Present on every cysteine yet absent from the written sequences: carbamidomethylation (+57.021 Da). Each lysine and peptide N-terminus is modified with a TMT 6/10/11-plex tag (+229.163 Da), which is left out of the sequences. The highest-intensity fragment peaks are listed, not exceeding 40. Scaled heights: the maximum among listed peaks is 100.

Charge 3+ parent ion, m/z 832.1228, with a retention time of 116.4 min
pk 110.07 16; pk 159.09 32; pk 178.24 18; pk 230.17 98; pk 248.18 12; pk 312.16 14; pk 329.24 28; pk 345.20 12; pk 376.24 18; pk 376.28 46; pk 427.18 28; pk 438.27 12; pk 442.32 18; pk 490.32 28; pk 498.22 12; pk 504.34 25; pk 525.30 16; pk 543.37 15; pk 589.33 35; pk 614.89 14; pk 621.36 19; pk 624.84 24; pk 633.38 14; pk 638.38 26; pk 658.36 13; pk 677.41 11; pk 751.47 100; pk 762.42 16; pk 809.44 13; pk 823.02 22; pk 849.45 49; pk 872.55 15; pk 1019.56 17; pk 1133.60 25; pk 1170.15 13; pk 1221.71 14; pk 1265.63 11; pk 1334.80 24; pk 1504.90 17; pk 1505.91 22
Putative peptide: AHSLLPVDDAINGLSEEQK (prob. 99%)
Elemental formula: C103[13C]8H182N26[15N]2O36
Calculated monoisotopic mass: 2493.3481 Da
Precursor mass error: -0.6 ppm
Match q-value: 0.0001
Protein: Isovaleryl-CoA dehydrogenase, mitochondrial (IVD, A0ABI7Y7Z3)
Organism: Felis catus
Order not fixed by the main ion series: A1-H2, P6-D9, G13-L14
What each peak is: imm H (110.07); intact tag (230.17); PVD internal (312.16); b5++ (376.24); y1 (376.28); PVDD internal (427.18); b2 (438.27); PVDDA internal (498.22); y2 (504.34); b3 (525.30); b9++ (589.33); b10++ (624.84); y3 (633.38); b4 (638.38); b5 (751.47); y4 (762.42); y5 (849.45); y7 (1019.56); y8 (1133.60)

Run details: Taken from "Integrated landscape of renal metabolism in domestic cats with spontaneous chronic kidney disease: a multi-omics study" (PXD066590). The material is from Felis catus. Experimental condition: material: kidney medulla. The sample was digested using trypsin. MS used: Orbitrap Fusion Lumos.